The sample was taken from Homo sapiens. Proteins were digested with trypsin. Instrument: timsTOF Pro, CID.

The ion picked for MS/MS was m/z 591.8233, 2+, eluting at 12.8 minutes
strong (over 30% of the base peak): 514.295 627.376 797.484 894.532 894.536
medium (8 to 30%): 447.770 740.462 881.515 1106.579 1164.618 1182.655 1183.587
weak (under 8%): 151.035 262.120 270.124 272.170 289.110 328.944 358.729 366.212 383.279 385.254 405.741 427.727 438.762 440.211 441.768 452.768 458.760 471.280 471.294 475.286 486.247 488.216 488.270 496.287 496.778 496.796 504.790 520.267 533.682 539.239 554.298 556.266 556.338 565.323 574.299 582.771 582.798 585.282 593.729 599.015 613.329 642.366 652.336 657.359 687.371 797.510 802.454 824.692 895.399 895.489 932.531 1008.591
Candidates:
- SSNPGLLELPR, probability 99%
PTMs: none; Chemical formula: C51H87N15O17; Calculated mass: 1181.6404 Da; Matched intensity: 51%; From protein: Sialic acid-binding Ig-like lectin 8 (SIGLEC8, Q9NYZ4); Residues: 307-317; Organism: Homo sapiens; Precursor neutral mass: 1181.632 Da; Order not fixed by the main ion series: P10-R11
Ions assigned:
* 272.170 = y2
* 289.110 = b3
* 385.254 = y3
* 438.762 = y8-H2O 2+
* 447.770 = y8 2+
* 496.287 = y4-H2O
* 504.790 = y9 2+
* 514.295 = y4
* 539.239 = b6-NH3
* 556.266 = b6
* 627.376 = y5
* 740.462 = y6
* 797.484 = y7
* 894.536 = y8